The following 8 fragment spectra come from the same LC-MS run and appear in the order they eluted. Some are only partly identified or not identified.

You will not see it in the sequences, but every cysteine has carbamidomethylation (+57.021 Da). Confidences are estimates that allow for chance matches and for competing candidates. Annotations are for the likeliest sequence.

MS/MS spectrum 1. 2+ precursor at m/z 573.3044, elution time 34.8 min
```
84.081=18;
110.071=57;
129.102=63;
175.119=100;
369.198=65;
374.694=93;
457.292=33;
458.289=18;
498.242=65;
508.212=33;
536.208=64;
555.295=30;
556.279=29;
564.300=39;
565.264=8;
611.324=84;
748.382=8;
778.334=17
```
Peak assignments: -
Best match: no reliable match

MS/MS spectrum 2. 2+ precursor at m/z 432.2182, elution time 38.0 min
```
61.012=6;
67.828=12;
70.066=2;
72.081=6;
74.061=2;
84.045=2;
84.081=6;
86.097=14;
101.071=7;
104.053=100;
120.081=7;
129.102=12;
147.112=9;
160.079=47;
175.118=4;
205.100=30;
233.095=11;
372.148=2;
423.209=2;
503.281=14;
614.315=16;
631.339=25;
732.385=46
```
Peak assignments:
ion	m/z
imm T	74.06
imm Q-NH3	84.05
imm K-NH3	84.08
imm L/I	86.10
imm Q	101.07
imm M	104.05
y1-H2O+	129.10
y1+	147.11
a2+	205.10
b2+	233.10
int(QDQ)	372.15
precursor-H2O++	423.21
y4+	503.28
y5-NH3+	614.32
y5+	631.34
y6+	732.39
Best match: MTQDQLK 85%
Theoretical neutral mass: 862.4219 Da; Matched intensity: 78%; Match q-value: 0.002

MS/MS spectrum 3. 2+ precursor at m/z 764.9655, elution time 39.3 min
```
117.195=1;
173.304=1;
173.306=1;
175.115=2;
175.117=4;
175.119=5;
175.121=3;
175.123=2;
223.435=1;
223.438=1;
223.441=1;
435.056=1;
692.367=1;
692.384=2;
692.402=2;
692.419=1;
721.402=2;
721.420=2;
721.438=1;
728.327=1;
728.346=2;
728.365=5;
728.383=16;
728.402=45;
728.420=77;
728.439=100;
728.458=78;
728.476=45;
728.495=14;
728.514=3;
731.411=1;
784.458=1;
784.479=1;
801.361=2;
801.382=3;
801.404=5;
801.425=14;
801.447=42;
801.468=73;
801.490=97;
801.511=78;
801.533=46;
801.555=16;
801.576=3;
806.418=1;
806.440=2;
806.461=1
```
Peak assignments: -
Best match: unidentified

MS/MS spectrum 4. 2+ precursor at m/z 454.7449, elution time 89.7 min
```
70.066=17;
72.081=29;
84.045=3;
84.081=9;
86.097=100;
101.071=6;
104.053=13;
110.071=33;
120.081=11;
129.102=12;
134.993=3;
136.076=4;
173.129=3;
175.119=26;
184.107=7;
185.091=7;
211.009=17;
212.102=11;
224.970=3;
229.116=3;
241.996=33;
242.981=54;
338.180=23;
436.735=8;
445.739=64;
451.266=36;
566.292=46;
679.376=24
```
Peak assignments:
ion	m/z
imm Q-NH3	84.05
imm L/I	86.10
a1+	101.07
imm Y	136.08
y1+	175.12
b2-H2O+	212.10
int(LD)	229.12
y2+	338.18
precursor-H2O++	445.74
y3+	451.27
y4+	566.29
y5+	679.38
Best match: QTLDIYR 95%
Theoretical neutral mass: 907.4763 Da; Matched intensity: 57%; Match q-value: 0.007

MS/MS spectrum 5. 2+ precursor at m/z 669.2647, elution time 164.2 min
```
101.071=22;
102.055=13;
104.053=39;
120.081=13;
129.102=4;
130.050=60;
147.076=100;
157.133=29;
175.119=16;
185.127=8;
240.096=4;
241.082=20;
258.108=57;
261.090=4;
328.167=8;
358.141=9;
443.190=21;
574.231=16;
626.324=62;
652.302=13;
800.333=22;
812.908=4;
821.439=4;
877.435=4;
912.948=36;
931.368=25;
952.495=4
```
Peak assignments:
ion	m/z
imm Q	101.07
imm E	102.06
imm M	104.05
y1-NH3+	130.05
y1+	147.08
y2-H2O+	258.11
int(EM)	261.09
b3+	328.17
int(PEM)	358.14
b5+	574.23
b7+	800.33
b8+	931.37
Best match: MPVMDPEMMEQ 80%

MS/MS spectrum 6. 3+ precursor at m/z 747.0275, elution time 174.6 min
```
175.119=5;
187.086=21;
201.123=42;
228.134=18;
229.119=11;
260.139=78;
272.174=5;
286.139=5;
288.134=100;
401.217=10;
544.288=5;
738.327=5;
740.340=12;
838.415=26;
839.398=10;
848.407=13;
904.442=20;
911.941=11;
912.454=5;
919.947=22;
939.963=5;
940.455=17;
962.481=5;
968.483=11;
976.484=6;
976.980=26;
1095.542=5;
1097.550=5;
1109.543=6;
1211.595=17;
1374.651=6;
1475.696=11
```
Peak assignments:
ion	m/z
int(SI)	201.12
a2+	260.14
b2+	288.13
b3+	401.22
y13++	838.42
y14++	919.95
y7+	968.48
y15++	976.48
y8+	1097.55
y9+	1211.60
y10+	1374.65
y11+	1475.70
Best match: TWLYSITYNECITQYRK 90%
Theoretical neutral mass: 2238.0779 Da; Matched intensity: 61%; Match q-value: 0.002

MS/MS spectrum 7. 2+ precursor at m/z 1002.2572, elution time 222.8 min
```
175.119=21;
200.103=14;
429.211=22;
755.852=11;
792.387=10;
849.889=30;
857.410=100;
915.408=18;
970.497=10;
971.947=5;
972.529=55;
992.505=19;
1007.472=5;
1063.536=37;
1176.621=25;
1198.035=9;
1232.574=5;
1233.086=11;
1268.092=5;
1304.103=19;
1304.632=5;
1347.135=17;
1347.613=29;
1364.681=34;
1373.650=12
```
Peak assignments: -
Best match: none found
Some peaks fit a peptide that may have been co-isolated: GAALSAAGMDRVTGDHMGMLATVMNGLAMR, 3+, precursor 1002.47. Ions: y1+ 175.12, b3+ 200.10, y7+ 792.39, y9+ 992.51, y10+ 1063.54, y11+ 1176.62, y13+ 1364.68, b15+ 1373.65

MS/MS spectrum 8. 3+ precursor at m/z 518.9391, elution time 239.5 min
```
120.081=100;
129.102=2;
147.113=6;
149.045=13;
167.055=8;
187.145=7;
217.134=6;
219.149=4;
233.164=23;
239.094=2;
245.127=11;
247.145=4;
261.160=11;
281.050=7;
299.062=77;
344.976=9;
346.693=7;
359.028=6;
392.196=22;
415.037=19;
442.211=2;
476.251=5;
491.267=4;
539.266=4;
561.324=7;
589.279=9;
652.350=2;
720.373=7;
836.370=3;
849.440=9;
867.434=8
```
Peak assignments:
ion	m/z
imm F	120.08
y1-H2O+	129.10
y1+	147.11
a2+	217.13
b2+	245.13
b3+	392.20
y5+	561.32
b10-NH3++	589.28
Best match: IMFMDLRSAELTK 35%

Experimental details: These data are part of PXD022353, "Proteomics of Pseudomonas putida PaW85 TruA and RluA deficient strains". Sample origin: Pseudomonas putida KT2440. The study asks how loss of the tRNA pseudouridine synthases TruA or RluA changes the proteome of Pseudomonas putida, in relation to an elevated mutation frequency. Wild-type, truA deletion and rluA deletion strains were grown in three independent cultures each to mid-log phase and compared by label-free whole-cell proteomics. The sample: strain: PaW85 (KT2440 isogenic); material: whole cells; genotype: truA deletion; medium: M9 glucose + casamino acids; time: mid-log phase. The digestion used trypsin. The data come from LTQ Orbitrap XL.